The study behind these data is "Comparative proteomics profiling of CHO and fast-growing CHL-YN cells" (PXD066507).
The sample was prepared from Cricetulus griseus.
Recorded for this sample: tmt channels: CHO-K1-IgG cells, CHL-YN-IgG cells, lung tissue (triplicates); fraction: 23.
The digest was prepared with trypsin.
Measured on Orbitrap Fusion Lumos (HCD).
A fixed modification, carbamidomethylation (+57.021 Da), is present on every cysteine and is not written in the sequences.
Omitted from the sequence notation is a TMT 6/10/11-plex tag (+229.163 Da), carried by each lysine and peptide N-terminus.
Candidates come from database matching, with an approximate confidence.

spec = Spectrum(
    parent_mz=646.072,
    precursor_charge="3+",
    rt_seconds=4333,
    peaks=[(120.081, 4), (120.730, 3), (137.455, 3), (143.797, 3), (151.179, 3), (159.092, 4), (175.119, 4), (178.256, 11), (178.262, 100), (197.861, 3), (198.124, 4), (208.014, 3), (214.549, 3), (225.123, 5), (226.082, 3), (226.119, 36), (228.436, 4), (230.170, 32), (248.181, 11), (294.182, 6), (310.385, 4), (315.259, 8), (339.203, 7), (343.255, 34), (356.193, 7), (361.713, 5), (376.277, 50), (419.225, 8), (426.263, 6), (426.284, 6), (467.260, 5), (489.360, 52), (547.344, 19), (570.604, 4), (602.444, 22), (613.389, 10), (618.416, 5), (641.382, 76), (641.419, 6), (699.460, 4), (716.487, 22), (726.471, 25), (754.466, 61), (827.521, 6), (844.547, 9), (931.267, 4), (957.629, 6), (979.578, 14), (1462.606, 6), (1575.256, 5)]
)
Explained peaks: b(4) = 641.382, b(5) = 754.466, y(2) = 489.360, y(1) = 376.277, internal PQ = 226.119, b(1) = 343.255, intact tag = 230.170, a(5) = 726.471, y(3) = 602.444, y(4) = 716.487, b(7) = 979.578, a(4) = 613.389, y(5) = 844.547, a(1) = 315.259, internal LPQ = 339.203, internal LQN = 356.193, y(5)-NH3 = 827.521, y(6) = 957.629, internal PQLQ = 467.260, internal PQ-CO = 198.124, y(4)-NH3 = 699.460
Candidate peptides:
1) LPSNLPQLQNLIK 99%
Monoisotopic mass: 1935.1923 Da; Matched intensity: 66%; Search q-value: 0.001; From protein: Protein SDA1 (Sdad1, G3ID18); Residues: 9-21; Order taken from the database: P2-N4, P6-Q7